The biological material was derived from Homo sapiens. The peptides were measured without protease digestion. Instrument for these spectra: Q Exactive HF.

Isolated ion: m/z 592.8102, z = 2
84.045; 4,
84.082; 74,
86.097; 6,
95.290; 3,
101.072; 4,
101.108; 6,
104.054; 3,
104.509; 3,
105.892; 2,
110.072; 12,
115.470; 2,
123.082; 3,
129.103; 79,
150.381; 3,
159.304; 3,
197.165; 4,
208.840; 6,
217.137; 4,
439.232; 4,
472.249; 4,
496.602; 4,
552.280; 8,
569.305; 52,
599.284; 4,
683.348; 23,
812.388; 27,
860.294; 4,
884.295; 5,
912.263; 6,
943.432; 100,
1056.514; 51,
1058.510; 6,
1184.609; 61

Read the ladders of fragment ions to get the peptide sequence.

Precursor (2+) at m/z 592.8102: neutral mass 1183.606 Da.

y series, C-terminal end first, starting from the mass of water plus a proton (19.018):
y 472.249: +453.231 = a gap of unknown composition
y 569.305: +97.056 = P
y 683.348: +114.043 = N
y 812.388: +129.040 = E
y 943.432: +131.044 = M
y 1056.514: +113.082 = L/I
From the last y ion to the intact peptide (MH+): 128.10 = K

These singly charged ions give only part of the sequence: KLMENP<gap 453.231>. Mass does not tell L from I, so L stands for either.

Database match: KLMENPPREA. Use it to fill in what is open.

453.231 Da is PREA, whose residues add up to 453.234.
The peptide's calculated mass is 1183.602 Da.

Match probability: 99%
Annotation: 84.045 immonium E-H2O, 84.082 immonium K-NH3, 86.097 immonium L/I, 101.108 a1, 104.054 immonium M, 472.249 y4, 552.280 y5-NH3, 569.305 y5, 599.284 b5-NH3, 683.348 y6, 812.388 y7, 943.432 y8, 1056.514 y9, 1184.609 precursor